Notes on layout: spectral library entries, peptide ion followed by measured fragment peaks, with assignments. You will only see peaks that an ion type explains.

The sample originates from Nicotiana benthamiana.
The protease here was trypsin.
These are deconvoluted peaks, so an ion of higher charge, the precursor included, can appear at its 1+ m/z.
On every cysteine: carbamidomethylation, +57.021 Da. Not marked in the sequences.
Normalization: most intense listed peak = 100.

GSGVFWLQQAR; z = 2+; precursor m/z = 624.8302
120.081	57	immonium F
159.092	8	immonium W
175.119	15	y1
184.071	17	b3-H2O
273.156	27	a4
283.140	11	b4-H2O
301.150	17	b4
502.273	24	y4
615.358	45	y5
801.436	68	y6
948.504	100	y7
Certainty: 99%

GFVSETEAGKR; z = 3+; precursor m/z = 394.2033
120.081	99	immonium F
175.119	48	y1
177.102	90	a2
205.097	31	b2
431.273	23	y4
560.312	26	y5
661.362	60	y6
877.436	100	y8
976.505	35	y9
Certainty: 99%

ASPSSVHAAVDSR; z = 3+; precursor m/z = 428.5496
110.071	40	immonium H
131.081	29	a2
159.076	20	b2
175.119	20	y1
262.151	47	y2
508.251	25	int PSSVH
547.282	19	y5
579.287	30	int PSSVHA
618.319	26	y6
755.379	36	y7
1028.509	31	y10
1125.563	100	y11
Certainty: 99%

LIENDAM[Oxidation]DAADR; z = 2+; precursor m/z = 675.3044
175.119	18	y1
199.181	100	a2
227.176	37	b2
243.134	4	int IE
290.147	6	y2
359.119	5	int END
361.184	7	y3
432.221	20	y4
547.247	10	y5
630.287	4	y6-CH4SO
694.282	14	y6
701.323	7	y7-CH4SO
765.319	20	y7
816.354	5	y8-CH4SO
880.347	18	y8
930.386	14	y9-CH4SO
994.388	42	y9
1059.435	47	y10-CH4SO
1105.420	9	y10-H2O
1123.433	75	y10
Certainty: 99%